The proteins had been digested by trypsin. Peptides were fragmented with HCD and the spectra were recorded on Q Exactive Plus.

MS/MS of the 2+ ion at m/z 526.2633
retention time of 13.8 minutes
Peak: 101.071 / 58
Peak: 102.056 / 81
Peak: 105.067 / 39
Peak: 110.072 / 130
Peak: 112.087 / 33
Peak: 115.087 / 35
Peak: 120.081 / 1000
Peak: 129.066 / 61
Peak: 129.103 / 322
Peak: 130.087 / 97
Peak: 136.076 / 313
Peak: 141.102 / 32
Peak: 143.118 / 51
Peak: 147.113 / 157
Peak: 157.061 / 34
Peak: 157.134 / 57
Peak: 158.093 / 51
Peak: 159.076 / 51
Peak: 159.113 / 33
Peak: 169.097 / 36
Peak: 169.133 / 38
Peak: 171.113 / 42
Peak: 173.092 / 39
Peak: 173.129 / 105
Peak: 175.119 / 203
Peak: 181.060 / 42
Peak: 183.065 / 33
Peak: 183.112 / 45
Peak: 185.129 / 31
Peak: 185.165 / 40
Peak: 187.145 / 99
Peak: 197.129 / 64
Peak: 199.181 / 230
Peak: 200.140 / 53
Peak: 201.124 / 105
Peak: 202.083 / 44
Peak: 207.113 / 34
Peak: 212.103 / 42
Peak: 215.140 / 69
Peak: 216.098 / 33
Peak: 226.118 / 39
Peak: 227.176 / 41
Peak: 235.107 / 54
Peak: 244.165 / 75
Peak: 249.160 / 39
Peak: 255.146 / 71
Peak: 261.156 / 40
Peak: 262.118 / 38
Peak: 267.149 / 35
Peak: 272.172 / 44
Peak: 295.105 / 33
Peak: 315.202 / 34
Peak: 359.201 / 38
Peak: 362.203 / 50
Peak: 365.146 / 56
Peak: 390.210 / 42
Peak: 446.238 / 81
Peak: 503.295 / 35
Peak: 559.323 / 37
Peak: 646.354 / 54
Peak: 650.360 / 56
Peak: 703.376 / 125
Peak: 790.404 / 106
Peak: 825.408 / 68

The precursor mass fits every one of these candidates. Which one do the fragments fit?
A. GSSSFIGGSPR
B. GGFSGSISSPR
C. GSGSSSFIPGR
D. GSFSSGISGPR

Selected: B, GGFSGSISSPR. Matched b and y ion counts: 3 for A, 9 for B, 2 for C and 2 for D.

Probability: 0.99
Fragment matches:
112.087 imm(R-NH3)
120.081 imm(F)
158.093 y1-NH3+
175.119 y1+
255.146 y2-NH3+
262.118 b3+
272.172 y2+
359.201 y3+
446.238 y4+
559.323 y5+
646.354 y6+
703.376 y7+
790.404 y8+